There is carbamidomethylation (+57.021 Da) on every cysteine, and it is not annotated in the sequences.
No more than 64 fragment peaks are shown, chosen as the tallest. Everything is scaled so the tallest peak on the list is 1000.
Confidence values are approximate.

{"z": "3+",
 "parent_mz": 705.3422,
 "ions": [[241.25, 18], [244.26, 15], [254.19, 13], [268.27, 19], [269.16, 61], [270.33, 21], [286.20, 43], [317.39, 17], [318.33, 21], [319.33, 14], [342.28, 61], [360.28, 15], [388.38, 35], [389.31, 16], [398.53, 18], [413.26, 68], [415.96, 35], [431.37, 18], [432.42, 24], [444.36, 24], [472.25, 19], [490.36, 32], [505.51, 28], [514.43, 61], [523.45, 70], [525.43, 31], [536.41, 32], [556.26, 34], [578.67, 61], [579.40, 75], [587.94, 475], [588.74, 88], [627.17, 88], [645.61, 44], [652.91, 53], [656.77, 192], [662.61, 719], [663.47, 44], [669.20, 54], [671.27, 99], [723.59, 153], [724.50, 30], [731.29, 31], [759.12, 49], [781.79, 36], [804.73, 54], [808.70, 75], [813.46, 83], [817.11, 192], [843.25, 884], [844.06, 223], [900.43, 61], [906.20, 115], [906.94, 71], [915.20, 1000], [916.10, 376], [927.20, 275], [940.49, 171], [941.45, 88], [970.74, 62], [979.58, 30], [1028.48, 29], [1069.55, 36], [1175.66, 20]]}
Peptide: ERPVATGNDEQSWAQNRR (0.99)
Mods: none; Elemental formula: C86H136N32O31; Theoretical neutral mass: 2113.0049 Da
Labelled peaks: b(2)-NH3 at 269.16 | b(2) at 286.20 | b(8)++ at 413.26 | y(6)++ at 415.96 | y(8)++ at 523.45 | y(4)-NH3 at 556.26 | y(9)++ at 587.94 | y(17)-H2O+++ or y(17)-NH3+++ at 656.77 | y(17)+++ at 662.61 | y(6)-NH3 at 813.46 | y(14)++ at 817.11 | y(7)-NH3 at 900.43 | y(16)-H2O++ at 906.20 | y(16)++ at 915.20 | b(9) at 940.49 | b(9) M+1 at 941.45 | b(17)++ at 970.74 | y(8)-NH3 at 1028.48 | b(10) at 1069.55

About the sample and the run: Digestion protease: trypsin. Measurements were performed with LTQ Orbitrap Velos as the instrument. MS2 resolution: low (0.5 m/z tolerance).